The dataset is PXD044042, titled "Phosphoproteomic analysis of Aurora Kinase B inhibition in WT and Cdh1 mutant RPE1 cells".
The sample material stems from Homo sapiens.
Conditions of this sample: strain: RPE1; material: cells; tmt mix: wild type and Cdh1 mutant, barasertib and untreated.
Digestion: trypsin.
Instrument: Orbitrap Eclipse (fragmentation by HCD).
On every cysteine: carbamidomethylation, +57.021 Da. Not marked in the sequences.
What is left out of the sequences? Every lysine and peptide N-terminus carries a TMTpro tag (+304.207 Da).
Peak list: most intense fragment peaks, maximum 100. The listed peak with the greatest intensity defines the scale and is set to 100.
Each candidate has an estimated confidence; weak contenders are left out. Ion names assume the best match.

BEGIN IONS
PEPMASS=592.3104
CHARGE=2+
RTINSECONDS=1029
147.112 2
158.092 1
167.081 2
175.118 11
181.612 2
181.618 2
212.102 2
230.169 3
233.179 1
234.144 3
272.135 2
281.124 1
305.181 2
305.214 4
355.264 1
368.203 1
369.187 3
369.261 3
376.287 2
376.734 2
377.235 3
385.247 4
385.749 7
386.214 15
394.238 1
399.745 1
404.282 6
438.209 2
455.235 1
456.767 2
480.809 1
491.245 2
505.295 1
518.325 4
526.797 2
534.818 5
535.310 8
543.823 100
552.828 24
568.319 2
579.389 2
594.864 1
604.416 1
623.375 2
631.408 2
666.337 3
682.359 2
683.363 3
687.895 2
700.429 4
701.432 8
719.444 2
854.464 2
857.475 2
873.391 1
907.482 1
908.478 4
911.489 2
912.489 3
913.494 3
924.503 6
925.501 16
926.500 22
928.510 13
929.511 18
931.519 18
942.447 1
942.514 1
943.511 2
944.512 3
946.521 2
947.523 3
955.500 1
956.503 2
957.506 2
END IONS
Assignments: 175.12 is y1 +R, 386.21 is y3 +PN, 404.28 is b1 +V, 518.33 is b2 +N, 631.41 is b3 +L, 158.09 is y1-17, 272.14 is y2-17, 368.20 is y3-18, 369.19 is y3-17, 455.24 is y4-98, 568.32 is y5-98, 682.36 is y6-98, 700.43 is b4-98, 376.29 is a1, 305.21 is whole tag
Hits:
#1 VNLS(+79.97)PNR (prob. 90%)
Modifications: phosphorylation on S4 | Calculated mass: 1182.6083 Da | Matched intensity: 15% | Bond coverage: 5 of 6 | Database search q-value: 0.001 | Source protein: Insulin receptor substrate 1 (IRS1, P35568) | Neutral mass: 1182.606 Da